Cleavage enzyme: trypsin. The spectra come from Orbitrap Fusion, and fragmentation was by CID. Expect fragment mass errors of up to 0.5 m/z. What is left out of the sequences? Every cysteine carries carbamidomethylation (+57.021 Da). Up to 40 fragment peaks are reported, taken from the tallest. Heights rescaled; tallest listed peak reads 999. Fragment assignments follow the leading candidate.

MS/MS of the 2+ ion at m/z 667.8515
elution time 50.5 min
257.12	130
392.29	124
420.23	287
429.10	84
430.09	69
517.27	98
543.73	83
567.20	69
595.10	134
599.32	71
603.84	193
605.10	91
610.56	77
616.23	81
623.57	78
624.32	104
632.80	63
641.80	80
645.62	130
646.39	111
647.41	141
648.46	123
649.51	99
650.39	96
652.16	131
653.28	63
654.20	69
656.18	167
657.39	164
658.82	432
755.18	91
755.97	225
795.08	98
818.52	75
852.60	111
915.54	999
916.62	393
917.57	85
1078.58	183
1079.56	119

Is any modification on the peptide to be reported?
Nope.

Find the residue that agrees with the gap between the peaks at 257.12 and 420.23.
The spacing comes out at 163.11. That corresponds to tyrosine (Y), residue mass 163.06.

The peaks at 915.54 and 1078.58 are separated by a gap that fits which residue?
The distance between the peaks is 163.04, which fits the residue mass of tyrosine (Y), 163.06.

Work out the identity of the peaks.
915.54 [y9] | 1078.58 [y10 +Y] | 603.84 [y11++ +Q] | 257.12 [b3 +GAQ] | 420.23 [b4 +Y] | 616.23 [b6 +PV] | 599.32 [b6-NH3] | 392.29 [a4] | 517.27 [b5 or y5] | 658.82 [precursor-H2O++] | 916.62 [y9 isotope] | 1079.56 [y10 isotope]

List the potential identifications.
GAQYPVAMEGALK
Assignment confidence: 99%

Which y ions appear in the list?
y9, y10 and y11.

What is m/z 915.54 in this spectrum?
Peak m/z 915.54 -> y9: the last 9 residues (PVAMEGALK), charge 1+.

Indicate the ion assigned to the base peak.
You are looking at y9 at m/z 915.54, which corresponds to the last 9 residues (PVAMEGALK), charge 1+.

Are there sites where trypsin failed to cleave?
No missed sites.